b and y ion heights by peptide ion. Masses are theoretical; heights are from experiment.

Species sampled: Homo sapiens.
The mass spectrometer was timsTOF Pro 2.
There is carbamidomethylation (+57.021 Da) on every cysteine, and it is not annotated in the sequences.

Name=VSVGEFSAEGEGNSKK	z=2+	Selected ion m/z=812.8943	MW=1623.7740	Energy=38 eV
n	m/z	Relative intensity	label
1	472.240	85	b5
2	533.304	75	y5
3	619.309	64	b6
4	706.341	75	b7
5	719.368	100	y7
6	777.378	80	b8
7	848.411	41	y8
8	906.420	59	b9
9	919.448	39	y9
10	963.442	33	b10
11	1006.480	97	y10
12	1092.484	70	b11
13	1153.548	77	y11
14	1282.591	33	y12
15	1339.612	62	y13

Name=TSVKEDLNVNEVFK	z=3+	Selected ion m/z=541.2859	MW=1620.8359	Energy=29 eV
n	m/z	Relative intensity	label
1	288.155	25	b3
2	294.181	31	y2
3	387.206	41	b7 2+
4	393.250	36	y3
5	444.227	56	b8 2+
6	493.761	47	b9 2+
7	522.292	48	y4
8	545.293	38	b5
9	550.783	35	b10 2+
10	615.304	31	b11 2+
11	636.335	100	y5
12	660.320	62	b6
13	667.851	28	y11 2+
14	717.385	83	y12 2+
15	735.404	72	y6
16	738.372	15	b13 2+
17	760.901	78	y13 2+
18	773.404	80	b7
19	849.446	83	y7
20	887.447	94	b8
21	962.531	13	y8
22	986.515	24	b9
23	1077.557	28	y9
24	1100.558	15	b10
25	1206.600	22	y10
26	1229.601	6	b11
27	1334.695	28	y11

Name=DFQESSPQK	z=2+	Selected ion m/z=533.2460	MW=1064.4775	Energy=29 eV
n	m/z	Relative intensity	label
1	263.103	52	b2
2	372.224	38	y3
3	391.161	42	b3
4	459.256	31	y4
5	520.204	23	b4
6	546.288	88	y5
7	607.236	24	b5
8	675.331	100	y6
9	694.268	21	b6
10	791.321	28	b7
11	803.389	89	y7

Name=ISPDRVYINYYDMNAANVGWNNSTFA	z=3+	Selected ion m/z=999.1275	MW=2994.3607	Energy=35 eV
n	m/z	Relative intensity	label
1	237.123	44	y2
2	425.203	53	y4
3	611.317	39	b10 2+
4	653.289	38	y6
5	692.848	51	b11 2+
6	750.362	23	b12 2+
7	815.882	55	b13 2+
8	831.436	35	b7
9	839.368	100	y7
10	872.904	52	b14 2+
11	896.390	51	y8
12	908.422	80	b15 2+
13	943.941	39	b16 2+
14	944.520	43	b8
15	995.458	8	y9
16	1000.962	38	b17 2+
17	1050.496	54	b18 2+
18	1058.563	30	b9
19	1079.007	17	b19 2+
20	1109.501	43	y10
21	1172.047	40	b20 2+
22	1180.538	25	y11
23	1221.626	31	b10
24	1229.068	85	b21 2+
25	1286.090	21	b22 2+
26	1329.606	31	b23 2+
27	1380.130	49	b24 2+
28	1384.690	22	b11

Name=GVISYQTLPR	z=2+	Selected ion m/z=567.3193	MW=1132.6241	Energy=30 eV
n	m/z	Relative intensity	label
1	272.172	17	y2
2	357.213	24	b4
3	385.256	21	y3
4	486.303	12	y4
5	614.362	58	y5
6	648.335	46	b6
7	749.383	12	b7
8	777.425	35	y6
9	864.457	100	y7
10	977.541	32	y8

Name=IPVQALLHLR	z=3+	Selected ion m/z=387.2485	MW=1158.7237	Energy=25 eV
n	m/z	Relative intensity	label
1	288.203	46	y2
2	361.737	28	y6 2+
3	425.262	100	y3
4	425.767	52	y7 2+
5	475.301	30	y8 2+
6	509.308	26	b5
7	523.827	43	y9 2+
8	538.346	68	y4
9	622.392	15	b6
10	651.430	32	y5
11	722.467	68	y6
12	850.526	64	y7
13	949.594	16	y8

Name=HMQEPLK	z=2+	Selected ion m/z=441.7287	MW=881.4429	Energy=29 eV
n	m/z	Relative intensity	label
1	260.197	3	y2
2	269.107	12	b2
3	357.250	35	y3
4	397.165	27	b3
5	486.292	9	y4
6	526.208	100	b4
7	614.351	11	y5
8	623.261	14	b5
9	736.345	16	b6
10	745.391	32	y6

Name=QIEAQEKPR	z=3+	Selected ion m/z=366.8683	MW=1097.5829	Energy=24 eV
n	m/z	Relative intensity	label
1	272.172	48	y2
2	364.706	27	y6 2+
3	400.267	52	y3
4	414.217	15	b7 2+
5	429.227	43	y7 2+
6	485.769	22	y8 2+
7	529.309	100	y4
8	657.368	48	y5
9	728.405	27	y6
10	857.448	31	y7

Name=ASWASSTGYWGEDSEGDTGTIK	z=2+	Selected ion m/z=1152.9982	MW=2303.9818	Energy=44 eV
n	m/z	Relative intensity	label
1	345.156	79	b3
2	416.193	27	b4
3	503.225	29	b5
4	519.314	51	y5
5	590.257	44	b6
6	691.305	71	b7
7	748.326	100	b8
8	820.405	31	y8
9	907.437	29	y9
10	911.389	71	b9
11	1022.464	32	y10
12	1097.469	52	b10
13	1151.506	15	y11
14	1154.490	75	b11
15	1208.528	65	y12
16	1283.533	50	b12
17	1557.670	54	y14
18	1614.634	49	b15

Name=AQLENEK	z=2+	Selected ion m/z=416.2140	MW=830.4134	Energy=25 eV
n	m/z	Relative intensity	label
1	276.155	49	y2
2	390.198	29	y3
3	519.241	47	y4
4	632.325	100	y5
5	685.315	40	b6
6	760.384	59	y6

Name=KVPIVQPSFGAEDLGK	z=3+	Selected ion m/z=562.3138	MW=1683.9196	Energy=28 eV
n	m/z	Relative intensity	label
1	269.192	58	b5 2+
2	345.177	57	y7 2+
3	381.747	88	b7 2+
4	432.245	43	y4
5	438.307	52	b4
6	462.227	10	y9 2+
7	498.797	72	b9 2+
8	510.753	79	y10 2+
9	527.308	14	b10 2+
10	537.376	34	b5
11	561.288	76	y5
12	632.325	62	y6
13	665.434	40	b6
14	689.346	93	y7
15	729.385	87	y14 2+
16	778.920	41	y15 2+
17	836.415	56	y8
18	849.519	40	b8
19	923.447	54	y9
20	1020.500	100	y10
21	1148.558	9	y11

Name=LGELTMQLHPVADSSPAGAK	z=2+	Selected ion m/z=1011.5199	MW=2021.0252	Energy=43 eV
n	m/z	Relative intensity	label
1	413.239	88	b4
2	530.293	58	y6
3	617.325	92	y7
4	732.352	78	y8
5	803.389	13	y9
6	902.458	68	y10
7	999.511	100	y11
8	1023.529	40	b9
9	1120.582	42	b10
10	1136.569	60	y12

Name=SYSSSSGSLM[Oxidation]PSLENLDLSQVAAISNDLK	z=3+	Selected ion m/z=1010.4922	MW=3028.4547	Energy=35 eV
n	m/z	Relative intensity	label
1	375.224	74	y3
2	489.267	31	y4
3	576.299	100	y5
4	689.383	70	y6
5	743.284	74	b8
6	760.420	56	y7
7	831.457	76	y8
8	930.525	74	y9
9	1014.036	100	y19 2+